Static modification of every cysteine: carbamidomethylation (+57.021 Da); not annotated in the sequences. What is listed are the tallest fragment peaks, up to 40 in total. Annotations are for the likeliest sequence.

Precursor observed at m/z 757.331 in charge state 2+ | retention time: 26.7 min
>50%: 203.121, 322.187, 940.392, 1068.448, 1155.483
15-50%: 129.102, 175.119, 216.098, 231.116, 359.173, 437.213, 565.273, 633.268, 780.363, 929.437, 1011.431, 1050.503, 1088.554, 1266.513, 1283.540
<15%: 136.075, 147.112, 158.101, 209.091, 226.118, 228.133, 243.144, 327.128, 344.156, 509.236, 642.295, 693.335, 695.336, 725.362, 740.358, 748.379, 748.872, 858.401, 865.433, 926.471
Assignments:
- 175.119: y1 +R
- 322.187: y2 +F
- 437.213: y3 +D
- 565.273: y4 +Q
- 693.335: y5 +Q
- 780.363: y6 +S
- 940.392: y7 +C
- 1011.431: y8 +A
- 1068.448: y9 +G
- 1155.483: y10 +S
- 1283.540: y11 +Q
- 231.116: b2 +MV
- 359.173: b3 +Q
- 1266.513: y11-NH3
- 633.268: y11-H2O^2
- 203.121: a2
- 216.098: QS internal
- 228.133: VQ internal
- 344.156: SQQ internal
Best candidate: MVQSGACSQQDFR
Confidence: 99%
Theoretical neutral mass: 1512.6449 Da
Matched intensity: 70%
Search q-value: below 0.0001
Order not fixed by the main ion series: M1-V2

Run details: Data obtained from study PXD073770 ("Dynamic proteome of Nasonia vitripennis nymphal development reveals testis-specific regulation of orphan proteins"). Sample from Nasonia vitripennis. Protease: trypsin. Measured on Q Exactive HF.